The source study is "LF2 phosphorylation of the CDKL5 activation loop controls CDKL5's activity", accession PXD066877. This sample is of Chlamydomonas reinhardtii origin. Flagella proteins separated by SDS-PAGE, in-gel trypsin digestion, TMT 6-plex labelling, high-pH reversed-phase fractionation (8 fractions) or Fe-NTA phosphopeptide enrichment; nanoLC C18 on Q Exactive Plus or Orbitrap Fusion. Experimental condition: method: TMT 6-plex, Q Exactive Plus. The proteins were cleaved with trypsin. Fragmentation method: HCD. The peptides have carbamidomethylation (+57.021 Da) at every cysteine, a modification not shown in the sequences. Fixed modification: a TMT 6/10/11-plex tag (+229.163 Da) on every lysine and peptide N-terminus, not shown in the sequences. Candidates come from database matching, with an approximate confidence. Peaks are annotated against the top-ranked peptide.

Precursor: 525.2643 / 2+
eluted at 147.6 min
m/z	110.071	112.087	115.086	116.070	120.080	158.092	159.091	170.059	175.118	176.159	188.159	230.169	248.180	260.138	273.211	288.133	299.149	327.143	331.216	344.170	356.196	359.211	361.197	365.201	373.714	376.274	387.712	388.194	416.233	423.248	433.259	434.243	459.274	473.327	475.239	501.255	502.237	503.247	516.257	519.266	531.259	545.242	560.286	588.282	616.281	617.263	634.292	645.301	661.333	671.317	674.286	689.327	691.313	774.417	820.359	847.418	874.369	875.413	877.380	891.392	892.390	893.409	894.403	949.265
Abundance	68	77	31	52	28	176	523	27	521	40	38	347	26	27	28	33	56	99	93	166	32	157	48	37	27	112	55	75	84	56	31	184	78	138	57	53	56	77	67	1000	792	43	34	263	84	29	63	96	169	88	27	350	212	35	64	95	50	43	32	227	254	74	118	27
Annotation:
immonium R-NH3: 112.09
y1-NH3: 158.09
immonium W: 159.09
y1: 175.12
tag ion: 230.17
y4++: 260.14
TW internal: 288.13
a1: 331.22
y2-NH3: 344.17
b1: 359.21
y2: 361.20
b2: 416.23
y4-H2O: 501.26
y4-NH3: 502.24
prec-H2O++: 516.26
y4: 519.27
b3: 531.26
a4: 560.29
b4: 588.28
y5-H2O: 616.28
y5-NH3: 617.26
y5: 634.29
a5: 661.33
b5-H2O: 671.32
y6-NH3: 674.29
b5: 689.33
y6: 691.31
b6: 875.41
Best hit: EGN[Deamidated]GTWR (prob. 99%)
PTMs: deamidation on N3
Molecular formula: C42[13C]4H69N12[15N]O15
Mass error: -0.0 ppm
Species: Chlamydomonas reinhardtii
Precursor neutral mass: 1048.514 Da